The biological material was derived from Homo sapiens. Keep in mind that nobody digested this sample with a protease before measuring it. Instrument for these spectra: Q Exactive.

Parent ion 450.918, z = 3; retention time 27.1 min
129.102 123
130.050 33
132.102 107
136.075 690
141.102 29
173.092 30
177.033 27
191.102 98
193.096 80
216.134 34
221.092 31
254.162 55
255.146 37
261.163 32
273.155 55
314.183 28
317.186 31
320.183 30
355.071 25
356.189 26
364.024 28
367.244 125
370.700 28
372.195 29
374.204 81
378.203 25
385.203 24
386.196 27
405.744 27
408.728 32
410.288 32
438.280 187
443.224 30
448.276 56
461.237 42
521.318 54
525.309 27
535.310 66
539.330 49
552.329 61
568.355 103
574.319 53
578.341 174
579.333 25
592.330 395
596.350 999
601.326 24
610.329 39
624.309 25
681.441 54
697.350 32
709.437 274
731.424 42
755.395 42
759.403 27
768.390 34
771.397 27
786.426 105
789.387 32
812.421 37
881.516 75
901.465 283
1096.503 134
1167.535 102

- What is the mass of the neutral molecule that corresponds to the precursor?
  Neutral mass = 3 × (m/z − 1.00728) = 1349.732 Da.

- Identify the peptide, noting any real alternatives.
  RPIATGYGSKTSL - firm

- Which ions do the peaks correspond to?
  y1 132.102, imm. Y 136.075, internal AT 173.092, internal GY-28 193.096, internal SK 216.134, internal GY 221.092, b2 254.162, internal GSK-18 255.146, b5-18^2+ 261.163, internal GSK 273.155, y3 320.183, b3 367.244, internal GSKT 374.204, y7^2+ 378.203, b8^2+ 408.728, a4 410.288, b4 438.280, y4 448.276, b5-18 521.318, y5 535.310, b5 539.330, a6 568.355, y6-18 574.319, b6-18 578.341, b6-17 579.333, y6 592.330, b6 596.350, b12-18^2+ 601.326, b12^2+ 610.329, a7 731.424, y7 755.395, b7 759.403, y8 812.421

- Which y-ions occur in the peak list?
  y1, y3, y4, y5, y6, y7 and y8.

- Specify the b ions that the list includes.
  b2, b3, b4, b5, b6, b7, b8 and b12.

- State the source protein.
  Intraflagellar transport protein 88 homolog (IFT88, Q13099), residues 63 to 75.